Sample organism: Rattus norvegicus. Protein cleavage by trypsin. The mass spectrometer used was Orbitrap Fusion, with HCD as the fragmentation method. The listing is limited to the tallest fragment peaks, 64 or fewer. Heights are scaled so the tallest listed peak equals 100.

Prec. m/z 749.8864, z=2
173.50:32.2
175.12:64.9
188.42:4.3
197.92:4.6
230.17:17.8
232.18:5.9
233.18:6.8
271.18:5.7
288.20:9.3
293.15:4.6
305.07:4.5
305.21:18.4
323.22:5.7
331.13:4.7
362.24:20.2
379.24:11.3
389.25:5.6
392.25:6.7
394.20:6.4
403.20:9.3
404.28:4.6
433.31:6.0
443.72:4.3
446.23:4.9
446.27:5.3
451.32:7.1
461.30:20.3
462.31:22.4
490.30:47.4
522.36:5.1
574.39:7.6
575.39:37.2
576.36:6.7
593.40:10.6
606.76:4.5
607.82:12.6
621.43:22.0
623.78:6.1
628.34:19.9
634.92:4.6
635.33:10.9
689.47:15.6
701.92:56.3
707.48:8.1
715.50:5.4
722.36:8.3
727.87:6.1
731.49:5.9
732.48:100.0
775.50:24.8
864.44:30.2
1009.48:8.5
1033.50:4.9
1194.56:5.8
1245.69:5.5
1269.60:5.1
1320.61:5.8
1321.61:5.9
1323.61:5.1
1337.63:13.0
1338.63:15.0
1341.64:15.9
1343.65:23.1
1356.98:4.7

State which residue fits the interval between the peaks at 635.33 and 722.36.
Gap: 87.03 | Match: serine (S) | Residue mass: 87.03

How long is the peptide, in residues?
11 residues in total.

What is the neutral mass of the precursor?
1497.758 Da. Working: subtract the proton mass 1.00728 from the m/z, then multiply by 2.

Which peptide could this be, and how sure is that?
#1 [TMTpro]-SQDSTADTTLR (secure)

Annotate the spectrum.
y1+ at 175.12, y2+ at 288.20, y3+ at 389.25, y4+ at 490.30, y8+ at 864.44, b1+ at 392.25, b3+ at 635.33, b4+ at 722.36, b7+ at 1009.48, y2-NH3+ at 271.18, int QDS at 331.13, cleaved tag at 305.21